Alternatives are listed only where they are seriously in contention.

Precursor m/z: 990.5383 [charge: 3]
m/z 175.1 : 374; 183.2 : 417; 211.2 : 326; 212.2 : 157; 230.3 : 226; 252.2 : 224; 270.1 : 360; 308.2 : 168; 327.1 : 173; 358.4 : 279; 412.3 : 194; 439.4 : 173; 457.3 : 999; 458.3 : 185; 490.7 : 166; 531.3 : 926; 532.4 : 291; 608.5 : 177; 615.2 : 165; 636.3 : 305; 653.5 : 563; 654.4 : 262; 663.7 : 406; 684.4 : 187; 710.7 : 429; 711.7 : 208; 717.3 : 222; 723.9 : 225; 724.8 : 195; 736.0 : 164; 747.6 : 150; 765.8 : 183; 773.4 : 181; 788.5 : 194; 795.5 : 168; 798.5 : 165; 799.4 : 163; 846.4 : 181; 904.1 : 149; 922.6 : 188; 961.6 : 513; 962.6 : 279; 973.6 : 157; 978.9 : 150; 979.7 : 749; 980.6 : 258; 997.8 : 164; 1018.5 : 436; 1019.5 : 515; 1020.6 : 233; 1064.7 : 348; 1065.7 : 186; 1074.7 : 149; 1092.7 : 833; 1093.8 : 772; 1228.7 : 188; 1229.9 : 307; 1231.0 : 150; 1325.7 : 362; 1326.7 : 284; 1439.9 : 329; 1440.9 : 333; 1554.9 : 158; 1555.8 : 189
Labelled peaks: 175.1: y1+ +R; 531.3: y5+; 717.3: y7+ +AD; 961.6: y9+ +PF; 1018.5: y10+ +G; 1228.7: y12+ +PL; 615.2: y12++; 1325.7: y13+ +P; 663.7: y13++; 1439.9: y15+ +GG; 1554.9: y16+ +D; 358.4: b1+ +[TMT6plex]-Q; 457.3: b2+ +V; 653.5: b4+ +PV; 710.7: b5+ +G; 922.6: b7+ +PD; 979.7: b8+ +G; 1092.7: b9+ +L; 439.4: b2-H2O+; 1074.7: b9-H2O+; 458.3: b2+ M+1; 532.4: y5+ M+1; 654.4: b4+ M+1; 711.7: b5+ M+1; 962.6: y9+ M+1; 980.6: b8+ M+1; 1326.7: y13+ M+1; 1440.9: y15+ M+1; 1555.8: y16+ M+1
Likeliest peptide: [TMT6plex]-QVPVGPDGLPLLDGGPPLGPFADGALDR
Match probability: 0.99
Chemical formula: C132[13C]4H214N33[15N]O40
Theoretical neutral mass: 2968.5861 Da
Mass error: +2.3 ppm
Intensity explained: 57%
Backbone bonds with an ion: 16 of 27
Source protein: Splicing regulator ARVCF (ARVCF, O00192)
Taxon: Homo sapiens
Precursor neutral mass: 2968.593 Da
Stretches of unproven order: P3-V4, P6-D7, P10-L12, P17-L18, P20-F21, A22-D23, G24-D27

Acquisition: This sample is of Homo sapiens origin. Protease used: trypsin. Instrument = Orbitrap Fusion; fragmentation = HCD. Fragment m/z values are accurate only to about 0.5.